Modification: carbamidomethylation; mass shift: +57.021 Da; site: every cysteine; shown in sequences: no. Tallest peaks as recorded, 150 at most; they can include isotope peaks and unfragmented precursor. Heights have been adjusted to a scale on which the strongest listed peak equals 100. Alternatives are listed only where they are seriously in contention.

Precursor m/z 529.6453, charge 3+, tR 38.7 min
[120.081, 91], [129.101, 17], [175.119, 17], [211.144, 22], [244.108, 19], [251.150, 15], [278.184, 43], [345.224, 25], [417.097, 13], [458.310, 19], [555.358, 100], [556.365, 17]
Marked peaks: 175.119 [y1 +R]; 345.224 [y3 +VA]; 458.310 [y4 +L]; 555.358 [y5 +P]; 278.184 [y5++]; 251.150 [b2 +LH]; 211.144 [int PL]; 120.081 [immonium F]; 556.365 [y5 13C]
Potential peptides:
- LHFFIVGFAPLVAR 90%
Modifications: none
Elemental formula: C80H119N19O15
Calculated mass: 1585.9133 Da
Precursor mass error: +0.5 ppm
Matched intensity: 88%
Cleavages seen: 5 of 13
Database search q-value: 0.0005
From protein: Tubulin beta chain (H312_01776, A0A059F0J8)
Neutral mass: 1585.914 Da
Stretches of unproven order: L1-H2, F3-A9, V12-A13

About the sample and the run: In terms of species, the sample is from Anncaliia algerae. Conditions of this sample: material: purified polar tubes from germinated spores; extract: sequential extract: 2.5% SDS, then 2.5% SDS with 100 mM DTT. Digestion enzyme: trypsin. Acquisition: HCD on Q Exactive HF.